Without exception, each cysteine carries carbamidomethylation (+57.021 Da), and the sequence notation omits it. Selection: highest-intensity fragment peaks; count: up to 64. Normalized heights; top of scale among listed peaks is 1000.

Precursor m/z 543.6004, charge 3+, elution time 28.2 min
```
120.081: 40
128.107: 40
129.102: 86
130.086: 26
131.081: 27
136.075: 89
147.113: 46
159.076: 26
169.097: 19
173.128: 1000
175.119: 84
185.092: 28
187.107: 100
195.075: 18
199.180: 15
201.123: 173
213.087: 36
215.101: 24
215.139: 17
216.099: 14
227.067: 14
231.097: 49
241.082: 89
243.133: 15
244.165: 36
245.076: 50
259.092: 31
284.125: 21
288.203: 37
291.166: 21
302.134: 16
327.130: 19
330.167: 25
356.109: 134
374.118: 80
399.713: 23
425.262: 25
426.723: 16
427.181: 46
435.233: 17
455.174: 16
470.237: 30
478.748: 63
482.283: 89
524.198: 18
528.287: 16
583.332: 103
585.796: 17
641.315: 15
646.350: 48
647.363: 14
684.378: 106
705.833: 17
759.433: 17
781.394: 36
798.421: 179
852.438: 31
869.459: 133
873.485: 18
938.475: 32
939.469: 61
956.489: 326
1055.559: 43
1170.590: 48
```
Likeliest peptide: SIEEDVSANTTGHLR - confident
Modifications: none
Formula: C66H109N21O27
Monoisotopic mass: 1627.7802 Da
Error: -0.5 ppm
Intensity explained: 84%
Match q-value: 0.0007
Neutral mass: 1627.779 Da
Residues the ladder does not order: S1-I2
Assigned peaks: 131.081 [int. SA-CO], 159.076 [int. SA], 169.097 [int. VS-H2O], 173.128 [a2], 175.119 [y1], 187.107 [int. VS], 201.123 [b2], 215.101 [int. DV], 215.139 [int. IE-CO], 216.099 [int. NT], 227.067 [int. ED-H2O], 231.097 [int. EE-CO], 241.082 [int. EE-H2O], 243.133 [int. IE], 245.076 [int. ED], 259.092 [int. EE], 284.125 [int. DVS-H2O], 288.203 [y2], 302.134 [int. DVS], 330.167 [b3], 356.109 [int. EED-H2O], 374.118 [int. EED], 399.713 [y7++], 425.262 [y3], 426.723 [y8-NH3++], 435.233 [y8++], 470.237 [y9-NH3++], 478.748 [y9++], 482.283 [y4], 528.287 [y10++], 583.332 [y5], 585.796 [y11++], 641.315 [y12-H2O++], 684.378 [y6], 705.833 [y13-H2O++], 781.394 [y7-NH3], 798.421 [y7], 852.438 [y8-NH3], 869.459 [y8], 938.475 [y9-H2O], 939.469 [y9-NH3], 956.489 [y9], 1055.559 [y10], 1170.590 [y11]

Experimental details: Digestion was done with trypsin. Instrument used: Q Exactive HF. Fragmentation used: HCD.